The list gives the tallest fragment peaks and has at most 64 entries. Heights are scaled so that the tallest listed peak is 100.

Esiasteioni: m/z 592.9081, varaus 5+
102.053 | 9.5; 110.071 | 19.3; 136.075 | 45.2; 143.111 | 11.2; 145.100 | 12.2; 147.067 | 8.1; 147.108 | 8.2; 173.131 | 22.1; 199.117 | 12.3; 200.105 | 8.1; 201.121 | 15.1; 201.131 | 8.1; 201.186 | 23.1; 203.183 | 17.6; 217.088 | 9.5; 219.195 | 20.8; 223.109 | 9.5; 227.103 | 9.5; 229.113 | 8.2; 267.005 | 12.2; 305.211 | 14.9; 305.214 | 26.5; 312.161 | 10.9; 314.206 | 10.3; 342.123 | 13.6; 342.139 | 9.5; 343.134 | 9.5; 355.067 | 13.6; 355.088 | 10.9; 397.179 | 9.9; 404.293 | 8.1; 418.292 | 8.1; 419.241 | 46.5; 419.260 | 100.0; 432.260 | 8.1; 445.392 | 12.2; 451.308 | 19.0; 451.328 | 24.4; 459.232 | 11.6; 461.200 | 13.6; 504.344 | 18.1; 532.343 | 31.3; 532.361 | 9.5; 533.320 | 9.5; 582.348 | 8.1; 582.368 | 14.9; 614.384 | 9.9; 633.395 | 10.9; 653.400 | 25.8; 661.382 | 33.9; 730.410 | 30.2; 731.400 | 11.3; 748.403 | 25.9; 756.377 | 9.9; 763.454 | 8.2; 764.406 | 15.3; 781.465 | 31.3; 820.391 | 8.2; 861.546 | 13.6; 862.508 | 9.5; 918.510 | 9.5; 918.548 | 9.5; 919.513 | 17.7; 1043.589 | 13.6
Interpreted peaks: 451.328: y1 +K(itraq8); 582.368: y2 +M; 653.400: y3 +A; 781.465: y4 +Q; 918.510: y5 +H; 820.391: y11^2+; 419.260: b1 +(itraq8)-N; 532.343: b2 +L; 661.382: b3 +E; 748.403: b4 +S; 730.410: b4-18; 731.400: b4-17; 1043.589: b7-18; 504.344: a2; 633.395: a3; 200.105: QA internal; 227.103: PE internal; 110.071: imm H; 136.075: imm Y; 305.214: tag ion
Candidate peptides:
  (itraq8)-NLESLLSYPEDFAC(cam)VHQAMK(itraq8) (0.90)
Formula: C117[13C]14H206N32[15N]2O39S2
Theoretical neutral mass: 2959.5033 Da
Mass error: +0.3 ppm
Explained intensity: 47%
Cleavages seen: 10 of 19
Protein match: Serpin domain-containing protein (SERPING1, A0ABI7Y7Z6)
Location: 204-223
Measured neutral mass: 2959.504 Da
Order not fixed by the main ion series: L5-P9, E10-V15

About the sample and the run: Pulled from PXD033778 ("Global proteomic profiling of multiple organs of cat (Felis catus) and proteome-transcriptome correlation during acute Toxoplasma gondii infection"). The sample analysed here came from Felis catus. The sample: time: 7 days post-infection. Digestion was done with trypsin. Mass spectrometer used: TripleTOF 5600.